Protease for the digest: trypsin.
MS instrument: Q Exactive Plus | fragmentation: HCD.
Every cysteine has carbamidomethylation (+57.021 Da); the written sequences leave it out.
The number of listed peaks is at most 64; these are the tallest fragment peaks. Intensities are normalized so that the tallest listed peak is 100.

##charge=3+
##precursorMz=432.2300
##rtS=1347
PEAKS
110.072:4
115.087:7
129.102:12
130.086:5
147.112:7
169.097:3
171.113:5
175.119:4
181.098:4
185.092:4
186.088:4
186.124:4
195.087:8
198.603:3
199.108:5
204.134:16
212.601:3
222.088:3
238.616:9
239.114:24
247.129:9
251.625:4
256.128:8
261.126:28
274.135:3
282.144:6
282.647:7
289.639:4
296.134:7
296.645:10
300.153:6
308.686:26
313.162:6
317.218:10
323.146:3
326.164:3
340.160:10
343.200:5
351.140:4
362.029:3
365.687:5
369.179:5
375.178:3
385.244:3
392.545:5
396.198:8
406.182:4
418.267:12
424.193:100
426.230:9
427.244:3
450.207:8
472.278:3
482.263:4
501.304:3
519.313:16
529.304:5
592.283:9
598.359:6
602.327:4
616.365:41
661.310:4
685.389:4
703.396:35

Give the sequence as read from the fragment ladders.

The precursor m/z of 432.2300 at charge 3+ translates to a neutral mass of 1293.668 Da.

y ladder as read from the C-terminus, with water plus a proton (19.018) as the base:
y1 147.112: +128.094 = K
y2 204.134: +57.022 = G
y3 317.218: +113.084 = L/I
y4 418.267: +101.049 = T
y5 519.313: +101.046 = T
y6 616.365: +97.052 = P
y7 703.396: +87.031 = S
What remains between the final y ion and the whole peptide (MH+)? 591.28 = an open gap

Reading from the N-terminal end, the b series starts at a proton (1.007):
b2 239.114: +238.107 = a gap consistent with H + T
b3 296.134: +57.020 = G
b4 424.193: +128.059 = Q
b6 592.283: +168.090 = a gap consistent with A + P

Sequence with mass gaps: [gap 238.107]GQ[gap 168.090]SPTTLGK. Any L could be I.

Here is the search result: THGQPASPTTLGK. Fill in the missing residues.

238.107 = TH (calculated 238.107)
168.090 = PA (calculated 168.090)
Peptide mass: 1293.668 Da (calculated).

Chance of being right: 0.99
Annotated peaks:
b4 424.193
y6 616.365
y7 703.396
b5 2+ 261.126
y6 2+ 308.686
b2 239.114
y5 519.313
y2 204.134
y4 418.267
y1-H2O 129.102
y3 317.218
b7 2+ 340.160
b6 2+ 296.645
b6 592.283
parent-H2O 3+ 426.230
internal HG 195.087
internal PAS 256.128
a4 396.198
b3 296.134
y1 147.112
internal PTT 300.153
internal PTT-H2O 282.144
y6-H2O 598.359
y1-NH3 130.086
internal PT 199.108
internal LG 171.113
y7-H2O 2+ 343.200
y7-H2O 685.389
internal SP 185.092
b7-H2O 661.310
y2-H2O 186.124
internal PT-H2O 181.098
b4-H2O 406.182
imm. H 110.072
internal GQ 186.088
internal PA 169.097
internal HGQ 323.146
b4 2+ 212.601
y5-H2O 501.304
y9-H2O 2+ 427.244